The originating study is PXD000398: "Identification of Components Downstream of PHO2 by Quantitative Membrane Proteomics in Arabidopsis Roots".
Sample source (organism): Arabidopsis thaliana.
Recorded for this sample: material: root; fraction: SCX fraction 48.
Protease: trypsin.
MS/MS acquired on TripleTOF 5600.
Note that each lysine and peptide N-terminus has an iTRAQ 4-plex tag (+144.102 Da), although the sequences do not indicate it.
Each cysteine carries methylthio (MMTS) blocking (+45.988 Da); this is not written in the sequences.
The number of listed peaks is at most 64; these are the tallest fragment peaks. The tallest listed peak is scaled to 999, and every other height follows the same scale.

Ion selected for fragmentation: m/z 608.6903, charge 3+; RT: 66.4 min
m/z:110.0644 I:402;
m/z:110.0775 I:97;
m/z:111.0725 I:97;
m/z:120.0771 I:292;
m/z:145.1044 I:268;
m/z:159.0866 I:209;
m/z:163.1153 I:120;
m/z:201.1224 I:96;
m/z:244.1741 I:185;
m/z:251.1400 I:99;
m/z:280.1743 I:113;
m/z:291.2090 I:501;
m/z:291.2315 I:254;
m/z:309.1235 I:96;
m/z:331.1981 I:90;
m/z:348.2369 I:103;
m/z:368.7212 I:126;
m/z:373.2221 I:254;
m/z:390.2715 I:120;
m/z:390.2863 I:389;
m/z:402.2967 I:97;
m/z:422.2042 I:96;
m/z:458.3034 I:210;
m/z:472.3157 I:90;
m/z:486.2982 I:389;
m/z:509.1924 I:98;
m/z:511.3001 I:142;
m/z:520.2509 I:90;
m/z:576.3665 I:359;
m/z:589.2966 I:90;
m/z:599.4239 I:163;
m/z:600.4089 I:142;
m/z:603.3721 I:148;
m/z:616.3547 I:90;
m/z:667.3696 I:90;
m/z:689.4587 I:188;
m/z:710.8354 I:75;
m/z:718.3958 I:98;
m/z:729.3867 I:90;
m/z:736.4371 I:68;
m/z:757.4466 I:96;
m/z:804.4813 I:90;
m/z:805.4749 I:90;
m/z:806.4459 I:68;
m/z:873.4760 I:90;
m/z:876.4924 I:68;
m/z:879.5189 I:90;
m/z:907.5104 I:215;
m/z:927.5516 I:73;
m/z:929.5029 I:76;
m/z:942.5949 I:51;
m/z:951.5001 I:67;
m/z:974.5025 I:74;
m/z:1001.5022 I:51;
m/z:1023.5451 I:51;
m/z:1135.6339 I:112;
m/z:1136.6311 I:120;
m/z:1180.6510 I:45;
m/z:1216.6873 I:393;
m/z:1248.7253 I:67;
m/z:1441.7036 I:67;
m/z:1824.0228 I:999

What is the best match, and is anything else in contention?
VELLHGNLDIWVK (almost certain, 99%)

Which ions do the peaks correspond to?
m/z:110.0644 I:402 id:unassigned;
m/z:110.0775 I:97 id:unassigned;
m/z:111.0725 I:97 id:unassigned;
m/z:120.0771 I:292 id:unassigned;
m/z:145.1044 I:268 id:unassigned;
m/z:159.0866 I:209 id:unassigned;
m/z:163.1153 I:120 id:unassigned;
m/z:201.1224 I:96 id:unassigned;
m/z:244.1741 I:185 id:b1;
m/z:251.1400 I:99 id:unassigned;
m/z:280.1743 I:113 id:y3-NH3^2;
m/z:291.2090 I:501 id:unassigned;
m/z:291.2315 I:254 id:unassigned;
m/z:309.1235 I:96 id:unassigned;
m/z:331.1981 I:90 id:unassigned;
m/z:348.2369 I:103 id:unassigned;
m/z:368.7212 I:126 id:b5^2;
m/z:373.2221 I:254 id:b2;
m/z:390.2715 I:120 id:unassigned;
m/z:390.2863 I:389 id:y2;
m/z:402.2967 I:97 id:unassigned;
m/z:422.2042 I:96 id:unassigned;
m/z:458.3034 I:210 id:a3;
m/z:472.3157 I:90 id:unassigned;
m/z:486.2982 I:389 id:b3;
m/z:509.1924 I:98 id:unassigned;
m/z:511.3001 I:142 id:unassigned;
m/z:520.2509 I:90 id:unassigned;
m/z:576.3665 I:359 id:y3;
m/z:589.2966 I:90 id:unassigned;
m/z:599.4239 I:163 id:unassigned;
m/z:600.4089 I:142 id:unassigned;
m/z:603.3721 I:148 id:unassigned;
m/z:616.3547 I:90 id:b10-NH3^2;
m/z:667.3696 I:90 id:unassigned;
m/z:689.4587 I:188 id:y4;
m/z:710.8354 I:75 id:unassigned;
m/z:718.3958 I:98 id:unassigned;
m/z:729.3867 I:90 id:unassigned;
m/z:736.4371 I:68 id:b5;
m/z:757.4466 I:96 id:unassigned;
m/z:804.4813 I:90 id:y5;
m/z:805.4749 I:90 id:unassigned;
m/z:806.4459 I:68 id:unassigned;
m/z:873.4760 I:90 id:unassigned;
m/z:876.4924 I:68 id:unassigned;
m/z:879.5189 I:90 id:a7;
m/z:907.5104 I:215 id:b7;
m/z:927.5516 I:73 id:unassigned;
m/z:929.5029 I:76 id:unassigned;
m/z:942.5949 I:51 id:unassigned;
m/z:951.5001 I:67 id:unassigned;
m/z:974.5025 I:74 id:unassigned;
m/z:1001.5022 I:51 id:unassigned;
m/z:1023.5451 I:51 id:unassigned;
m/z:1135.6339 I:112 id:b9;
m/z:1136.6311 I:120 id:b9+i;
m/z:1180.6510 I:45 id:unassigned;
m/z:1216.6873 I:393 id:unassigned;
m/z:1248.7253 I:67 id:b10;
m/z:1441.7036 I:67 id:unassigned;
m/z:1824.0228 I:999 id:unassigned

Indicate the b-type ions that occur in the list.
b1, b2, b3, b5, b7, b9 and b10.

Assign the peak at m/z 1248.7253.
The identity of the m/z 1248.7253 peak is b10: the first 10 residues (VELLHGNLDI), charge 1+.